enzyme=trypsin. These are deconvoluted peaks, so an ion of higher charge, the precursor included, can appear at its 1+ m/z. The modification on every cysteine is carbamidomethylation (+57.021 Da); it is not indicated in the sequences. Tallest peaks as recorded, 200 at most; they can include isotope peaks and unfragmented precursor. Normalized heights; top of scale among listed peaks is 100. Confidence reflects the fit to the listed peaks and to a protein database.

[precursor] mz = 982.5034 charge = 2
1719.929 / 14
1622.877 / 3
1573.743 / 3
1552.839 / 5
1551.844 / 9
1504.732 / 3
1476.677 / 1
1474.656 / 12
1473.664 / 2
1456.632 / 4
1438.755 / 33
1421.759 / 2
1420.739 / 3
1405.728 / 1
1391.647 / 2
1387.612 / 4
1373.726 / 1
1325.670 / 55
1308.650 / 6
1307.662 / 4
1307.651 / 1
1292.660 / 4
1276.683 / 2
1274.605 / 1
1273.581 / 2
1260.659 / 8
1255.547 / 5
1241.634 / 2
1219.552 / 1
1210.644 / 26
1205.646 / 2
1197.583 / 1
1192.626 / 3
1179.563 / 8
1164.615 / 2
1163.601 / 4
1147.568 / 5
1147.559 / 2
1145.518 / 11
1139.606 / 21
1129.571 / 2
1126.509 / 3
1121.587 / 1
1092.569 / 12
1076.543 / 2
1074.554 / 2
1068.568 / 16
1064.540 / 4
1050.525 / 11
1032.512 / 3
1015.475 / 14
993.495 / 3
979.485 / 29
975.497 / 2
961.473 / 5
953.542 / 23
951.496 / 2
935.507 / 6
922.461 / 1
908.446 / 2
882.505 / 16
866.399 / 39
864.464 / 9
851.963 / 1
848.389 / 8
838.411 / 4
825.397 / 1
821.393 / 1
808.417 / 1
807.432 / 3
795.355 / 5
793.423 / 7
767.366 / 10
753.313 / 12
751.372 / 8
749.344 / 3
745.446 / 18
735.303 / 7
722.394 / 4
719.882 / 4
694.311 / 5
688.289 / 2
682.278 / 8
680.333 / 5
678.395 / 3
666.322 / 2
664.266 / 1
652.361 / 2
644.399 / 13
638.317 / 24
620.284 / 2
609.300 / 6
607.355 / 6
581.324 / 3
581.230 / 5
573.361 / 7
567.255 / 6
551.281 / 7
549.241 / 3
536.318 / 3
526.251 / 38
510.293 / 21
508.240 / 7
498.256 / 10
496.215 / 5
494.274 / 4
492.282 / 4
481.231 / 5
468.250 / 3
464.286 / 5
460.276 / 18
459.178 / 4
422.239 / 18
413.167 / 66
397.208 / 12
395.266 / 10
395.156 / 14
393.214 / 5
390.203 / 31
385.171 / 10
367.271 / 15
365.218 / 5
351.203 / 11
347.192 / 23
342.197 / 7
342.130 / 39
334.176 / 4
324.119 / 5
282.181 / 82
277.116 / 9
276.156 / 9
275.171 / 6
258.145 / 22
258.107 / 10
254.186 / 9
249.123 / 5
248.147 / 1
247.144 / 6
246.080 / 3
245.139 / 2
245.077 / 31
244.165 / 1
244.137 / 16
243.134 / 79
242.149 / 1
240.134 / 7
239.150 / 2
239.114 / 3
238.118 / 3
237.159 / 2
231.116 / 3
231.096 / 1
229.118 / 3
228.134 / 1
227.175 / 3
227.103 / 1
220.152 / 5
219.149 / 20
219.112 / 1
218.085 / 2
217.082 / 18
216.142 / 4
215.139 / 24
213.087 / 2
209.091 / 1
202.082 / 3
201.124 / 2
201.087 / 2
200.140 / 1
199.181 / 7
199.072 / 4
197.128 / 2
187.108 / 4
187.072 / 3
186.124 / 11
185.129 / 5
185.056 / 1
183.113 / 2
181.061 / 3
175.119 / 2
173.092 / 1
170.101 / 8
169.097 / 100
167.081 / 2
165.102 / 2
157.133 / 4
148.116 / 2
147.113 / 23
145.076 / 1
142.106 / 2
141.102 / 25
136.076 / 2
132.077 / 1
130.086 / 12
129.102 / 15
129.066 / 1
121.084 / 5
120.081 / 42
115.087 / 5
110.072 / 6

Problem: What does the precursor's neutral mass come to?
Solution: Subtract 1.00728 from the m/z and multiply the result by 2: 1962.992 Da.

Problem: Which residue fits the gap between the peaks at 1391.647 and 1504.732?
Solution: Delta = 113.085; match: leucine or isoleucine (L/I) (residue mass 113.084).

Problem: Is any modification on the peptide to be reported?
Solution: Modifications to report: none.

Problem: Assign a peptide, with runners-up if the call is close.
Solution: DEPALIDAADAHTALLAEK (very high, 99%)

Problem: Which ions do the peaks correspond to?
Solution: 110.072 [immonium H], 129.102 [y1-H2O], 130.086 [y1-NH3], 147.113 [y1], 148.116 [y1 isotope], 217.082 [a2], 218.085 [a2 isotope], 245.077 [b2], 246.080 [b2 isotope], 258.107 [int(DAA)], 258.145 [y2-H2O], 276.156 [y2], 282.181 [int(PAL)], 324.119 [b3-H2O], 342.130 [b3], 347.192 [y3], 385.171 [a4], 395.156 [b4-H2O], 395.266 [int(PALI)], 413.167 [b4], 460.276 [y4], 498.256 [a5], 508.240 [b5-H2O], 510.293 [int(PALID)], 526.251 [b5], 573.361 [y5], 644.399 [y6], 719.882 [y14^2+], 745.446 [y7], 825.397 [b8], 882.505 [y8], 953.542 [y9], 1068.568 [y10], 1121.587 [y11-H2O], 1139.606 [y11], 1192.626 [y12-H2O], 1210.644 [y12], 1219.552 [b12], 1307.662 [y13-H2O], 1308.650 [y13-NH3], 1325.670 [y13], 1391.647 [b14], 1420.739 [y14-H2O], 1438.755 [y14], 1504.732 [b15], 1551.844 [y15], 1552.839 [y15 isotope], 1622.877 [y16], 1719.929 [y17]